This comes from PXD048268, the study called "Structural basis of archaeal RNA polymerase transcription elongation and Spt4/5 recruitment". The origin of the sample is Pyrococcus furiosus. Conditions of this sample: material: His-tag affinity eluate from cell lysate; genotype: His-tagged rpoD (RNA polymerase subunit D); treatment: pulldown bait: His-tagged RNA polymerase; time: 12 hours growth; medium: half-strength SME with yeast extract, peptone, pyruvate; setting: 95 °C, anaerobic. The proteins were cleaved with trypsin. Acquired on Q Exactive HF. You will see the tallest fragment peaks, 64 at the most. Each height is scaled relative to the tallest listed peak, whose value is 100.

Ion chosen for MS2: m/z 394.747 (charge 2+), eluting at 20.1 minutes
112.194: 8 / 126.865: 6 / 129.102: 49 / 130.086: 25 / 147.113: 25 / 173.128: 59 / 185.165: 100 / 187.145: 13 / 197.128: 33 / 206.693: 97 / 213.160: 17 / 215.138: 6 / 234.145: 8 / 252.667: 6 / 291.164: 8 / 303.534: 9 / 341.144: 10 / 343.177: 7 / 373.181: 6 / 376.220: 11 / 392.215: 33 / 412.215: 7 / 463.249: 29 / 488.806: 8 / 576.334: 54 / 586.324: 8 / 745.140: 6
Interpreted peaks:
y1 +K 147.113
y2 +S 234.145
y3 +G 291.164
y4 +T 392.215
y5 +A 463.249
y6 +I 576.334
b2 +LV 213.160
y1-H2O 129.102
y1-NH3 130.086
a2 185.165
Possible peptides:
- LVIATGSK: high
Modifications: none; Monoisotopic mass: 787.4804 Da; Residues whose order the peaks leave open: L1-V2